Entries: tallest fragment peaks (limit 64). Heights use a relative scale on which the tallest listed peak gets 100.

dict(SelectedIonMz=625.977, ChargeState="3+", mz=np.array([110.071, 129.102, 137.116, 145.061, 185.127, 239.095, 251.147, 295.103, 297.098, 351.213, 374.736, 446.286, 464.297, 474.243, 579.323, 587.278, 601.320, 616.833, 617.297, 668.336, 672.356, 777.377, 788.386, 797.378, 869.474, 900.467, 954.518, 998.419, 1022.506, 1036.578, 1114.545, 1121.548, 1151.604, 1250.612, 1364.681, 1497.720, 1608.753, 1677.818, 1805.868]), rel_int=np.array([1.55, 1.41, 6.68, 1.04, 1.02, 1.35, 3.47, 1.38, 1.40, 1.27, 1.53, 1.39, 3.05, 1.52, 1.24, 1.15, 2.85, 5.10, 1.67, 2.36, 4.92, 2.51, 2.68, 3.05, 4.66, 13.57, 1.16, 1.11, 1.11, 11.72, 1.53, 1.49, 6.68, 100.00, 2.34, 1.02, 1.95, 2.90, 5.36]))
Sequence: LHQLSGSDQLESTAHSR(+10.01)
Confidence: fairly confident, 90%
Next best: none found
Modifications: a heavy SILAC label on R17; Chemical formula: C70[13C]6H124N22[15N]4O29; Order taken from the database: L1-H2, L4-S5, G6-L10, S12-S16
Annotation:
- 185.127: y_1+
- 668.336: y_6+
- 797.378: y_7+
- 1497.720: y_14+
- 251.147: b_2+
- 579.323: b_5+
- 1608.753: y_15-NH3+
- 351.213: a_3+
- 110.071: Imm-H

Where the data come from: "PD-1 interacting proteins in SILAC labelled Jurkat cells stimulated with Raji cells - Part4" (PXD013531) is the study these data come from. Derived from Homo sapiens. The sample: strain: Jurkat T cells with heavy-labelled Raji B cells; material: PD-1-OST affinity-purified complexes from cell lysate; extract: Strep-Tactin affinity purification. Protease: trypsin. Instrument | Orbitrap Fusion Lumos. Fragment m/z values are singly charged equivalents where a charge could be assigned, and as recorded otherwise.